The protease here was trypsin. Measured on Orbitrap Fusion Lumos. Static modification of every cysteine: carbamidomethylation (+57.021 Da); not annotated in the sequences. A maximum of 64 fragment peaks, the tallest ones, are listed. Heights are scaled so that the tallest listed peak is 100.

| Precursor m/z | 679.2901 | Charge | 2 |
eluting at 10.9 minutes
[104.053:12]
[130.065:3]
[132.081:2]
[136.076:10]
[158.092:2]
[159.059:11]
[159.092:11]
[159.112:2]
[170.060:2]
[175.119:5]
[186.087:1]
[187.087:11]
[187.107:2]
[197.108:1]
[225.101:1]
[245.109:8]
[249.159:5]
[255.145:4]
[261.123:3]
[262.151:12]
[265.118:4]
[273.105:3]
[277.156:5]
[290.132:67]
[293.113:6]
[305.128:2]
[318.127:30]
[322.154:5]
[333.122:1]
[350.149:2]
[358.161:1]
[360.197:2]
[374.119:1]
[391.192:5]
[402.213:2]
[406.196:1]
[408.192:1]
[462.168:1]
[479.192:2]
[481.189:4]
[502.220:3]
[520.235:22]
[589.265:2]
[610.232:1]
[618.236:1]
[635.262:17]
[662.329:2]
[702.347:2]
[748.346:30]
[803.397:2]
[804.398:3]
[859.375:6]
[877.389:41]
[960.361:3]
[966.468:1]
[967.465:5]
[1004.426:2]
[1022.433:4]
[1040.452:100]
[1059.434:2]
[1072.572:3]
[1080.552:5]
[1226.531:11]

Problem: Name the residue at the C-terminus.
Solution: That is arginine (R).

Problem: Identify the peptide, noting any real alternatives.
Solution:
1) MWYELDEESR (99%)

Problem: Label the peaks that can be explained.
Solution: M immonium at 104.05, Y immonium at 136.08, y1-NH3 at 158.09, W immonium at 159.09, y1 at 175.12, y2 at 262.15, internal YE-CO at 265.12, a2 at 290.13, internal YE at 293.11, b2 at 318.13, internal WY-CO at 322.15, internal WY at 350.15, internal ELD at 358.16, internal DEE at 374.12, y3 at 391.19, internal YEL at 406.20, internal WYE at 479.19, b3 at 481.19, y4-H2O at 502.22, y4 at 520.24, b4 at 610.23, y5-NH3 at 618.24, y5 at 635.26, y6 at 748.35, y7-H2O at 859.38, y7 at 877.39, y8-H2O at 1022.43, y8 at 1040.45, y9 at 1226.53

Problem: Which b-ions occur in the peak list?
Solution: b2, b3 and b4.

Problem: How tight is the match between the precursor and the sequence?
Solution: Theoretical m/z 679.2901; mass error 0.0 ppm.

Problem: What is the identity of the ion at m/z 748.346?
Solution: m/z 748.346 corresponds to y6, i.e. the last 6 residues (LDEESR), charge 1+.

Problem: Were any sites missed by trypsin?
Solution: No, none.